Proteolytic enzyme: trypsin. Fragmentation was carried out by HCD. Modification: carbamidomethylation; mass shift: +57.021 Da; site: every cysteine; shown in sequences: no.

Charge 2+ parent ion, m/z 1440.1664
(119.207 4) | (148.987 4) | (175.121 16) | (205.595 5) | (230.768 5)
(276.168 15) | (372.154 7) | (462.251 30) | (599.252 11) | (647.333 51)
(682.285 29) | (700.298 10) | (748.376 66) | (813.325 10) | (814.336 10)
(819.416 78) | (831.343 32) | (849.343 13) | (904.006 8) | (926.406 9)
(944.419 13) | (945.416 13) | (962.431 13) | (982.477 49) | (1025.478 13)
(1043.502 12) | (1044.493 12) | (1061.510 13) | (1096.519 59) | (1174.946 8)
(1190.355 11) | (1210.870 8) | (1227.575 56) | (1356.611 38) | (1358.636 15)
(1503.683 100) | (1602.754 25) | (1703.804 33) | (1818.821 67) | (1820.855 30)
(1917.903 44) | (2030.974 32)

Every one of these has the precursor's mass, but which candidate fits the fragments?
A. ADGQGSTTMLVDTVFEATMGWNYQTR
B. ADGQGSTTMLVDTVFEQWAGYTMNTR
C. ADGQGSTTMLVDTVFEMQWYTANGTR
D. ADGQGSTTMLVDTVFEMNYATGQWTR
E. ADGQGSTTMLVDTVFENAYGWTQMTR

The peptide is ADGQGSTTMLVDTVFEMNYATGQWTR (D). b and y ions that find a matching peak: 14 for A, 14 for B, 15 for C, 20 for D and 14 for E.

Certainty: 99%
Ions assigned: y12 = 1503.683, y7 = 819.416, y15 = 1818.821, y6 = 748.376, y9 = 1096.519, y10 = 1227.575, y5 = 647.333, y8 = 982.477, y16 = 1917.903, y11 = 1356.611, y14 = 1703.804, y17 = 2030.974, b9-H2O = 831.343, y3 = 462.251, y13 = 1602.754, y1 = 175.121, b14-H2O = 1358.636, y2 = 276.168, b10-NH3 = 945.416, b10-H2O = 944.419, b11 = 1061.510, b10 = 962.431, b9 = 849.343, b11-NH3 = 1044.493, b11-H2O = 1043.502, b7-H2O = 599.252, b8-H2O = 700.298, b4 = 372.154